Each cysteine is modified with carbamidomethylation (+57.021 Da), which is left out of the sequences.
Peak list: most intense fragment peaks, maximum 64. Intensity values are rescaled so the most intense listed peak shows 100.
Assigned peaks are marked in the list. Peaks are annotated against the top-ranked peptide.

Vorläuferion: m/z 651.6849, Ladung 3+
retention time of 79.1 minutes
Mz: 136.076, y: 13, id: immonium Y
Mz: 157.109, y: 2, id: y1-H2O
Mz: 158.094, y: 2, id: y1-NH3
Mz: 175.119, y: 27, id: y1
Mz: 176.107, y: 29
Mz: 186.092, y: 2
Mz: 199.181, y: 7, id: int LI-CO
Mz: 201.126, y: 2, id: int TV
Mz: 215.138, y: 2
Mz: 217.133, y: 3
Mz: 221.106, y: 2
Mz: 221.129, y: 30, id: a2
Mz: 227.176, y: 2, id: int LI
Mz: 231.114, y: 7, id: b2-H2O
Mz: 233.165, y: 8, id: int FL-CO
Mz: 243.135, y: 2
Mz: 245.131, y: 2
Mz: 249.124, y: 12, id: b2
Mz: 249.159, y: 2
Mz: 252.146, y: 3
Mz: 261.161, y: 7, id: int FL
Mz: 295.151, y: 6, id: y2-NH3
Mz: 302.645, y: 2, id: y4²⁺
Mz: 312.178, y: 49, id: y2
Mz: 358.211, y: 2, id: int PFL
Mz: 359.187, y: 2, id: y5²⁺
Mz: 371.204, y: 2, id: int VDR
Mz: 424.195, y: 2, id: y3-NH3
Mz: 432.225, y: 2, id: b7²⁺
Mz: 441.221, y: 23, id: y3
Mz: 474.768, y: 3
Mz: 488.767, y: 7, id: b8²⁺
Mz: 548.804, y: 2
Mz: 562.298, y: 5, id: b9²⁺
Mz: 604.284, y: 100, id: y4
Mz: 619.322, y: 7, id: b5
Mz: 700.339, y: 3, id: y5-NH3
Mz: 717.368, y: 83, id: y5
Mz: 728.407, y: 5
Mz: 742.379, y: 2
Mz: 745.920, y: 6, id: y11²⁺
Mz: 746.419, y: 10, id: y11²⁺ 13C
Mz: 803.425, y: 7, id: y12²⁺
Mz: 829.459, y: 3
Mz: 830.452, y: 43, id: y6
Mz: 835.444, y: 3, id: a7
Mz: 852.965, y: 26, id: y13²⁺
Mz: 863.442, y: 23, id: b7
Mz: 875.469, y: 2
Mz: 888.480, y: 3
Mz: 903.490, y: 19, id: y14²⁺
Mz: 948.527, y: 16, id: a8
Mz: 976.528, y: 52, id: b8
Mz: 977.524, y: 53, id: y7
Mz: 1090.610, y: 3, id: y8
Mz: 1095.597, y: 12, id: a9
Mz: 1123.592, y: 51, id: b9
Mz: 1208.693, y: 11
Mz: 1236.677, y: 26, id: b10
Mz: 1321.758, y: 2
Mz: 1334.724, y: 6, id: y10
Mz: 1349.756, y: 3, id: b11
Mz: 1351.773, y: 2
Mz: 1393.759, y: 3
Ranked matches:
- FTVDRPFLFLIYEHR | 99%
Elemental formula: C95H137N23O22 | Theoretical neutral mass: 1952.0309 Da | Explained intensity: 90% | Backbone bonds with an ion: 13 of 14 | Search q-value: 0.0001 | Protein's organism: Homo sapiens | Observed mass: 1952.033 Da | Order not shown by the fragments: P6-F7

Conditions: The specimen is from Homo sapiens. Recorded for this sample: material: depleted plasma; time: baseline; treatment: none (pre-treatment); clinical group: axial spondyloarthritis, responder. Digestion enzyme: trypsin. MS instrument: Q Exactive HF.